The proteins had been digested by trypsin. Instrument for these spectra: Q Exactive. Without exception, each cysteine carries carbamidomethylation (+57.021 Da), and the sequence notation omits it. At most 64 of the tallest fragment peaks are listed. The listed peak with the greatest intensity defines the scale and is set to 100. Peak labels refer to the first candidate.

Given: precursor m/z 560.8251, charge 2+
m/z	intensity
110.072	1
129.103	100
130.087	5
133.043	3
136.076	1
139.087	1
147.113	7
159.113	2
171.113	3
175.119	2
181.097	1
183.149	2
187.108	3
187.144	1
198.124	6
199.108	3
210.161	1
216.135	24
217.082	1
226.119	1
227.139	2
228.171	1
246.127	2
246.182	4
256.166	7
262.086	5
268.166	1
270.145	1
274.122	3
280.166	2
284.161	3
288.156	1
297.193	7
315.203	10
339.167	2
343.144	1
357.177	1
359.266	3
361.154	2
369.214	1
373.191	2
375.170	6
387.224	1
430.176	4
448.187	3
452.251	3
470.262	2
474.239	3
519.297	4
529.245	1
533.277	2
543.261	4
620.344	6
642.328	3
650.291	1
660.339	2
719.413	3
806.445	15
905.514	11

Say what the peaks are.
y1 +K (147.113), y2 +V (246.182), y3 +L (359.266), y4 +C (519.297), y5 +T (620.344), y6 +V (719.413), y7 +S (806.445), y8 +V (905.514), b2 +SK (216.135), b3 +V (315.203), y1-H2O (129.103), y1-NH3 (130.087), y2-H2O (228.171), b2-H2O (198.124), b2-NH3 (199.108), b3-H2O (297.193), internal SVT-H2O (270.145), internal SVT (288.156), internal VTC-H2O (343.144), internal VTC (361.154), internal CLV (373.191), internal TCL (375.170), internal VSVT (387.224), internal SVTC (448.187), internal VTCL (474.239), imm. C(cam) (133.043)

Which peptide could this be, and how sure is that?
SKVSVTCLVK [99%]

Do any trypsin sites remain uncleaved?
n = 1; after K2.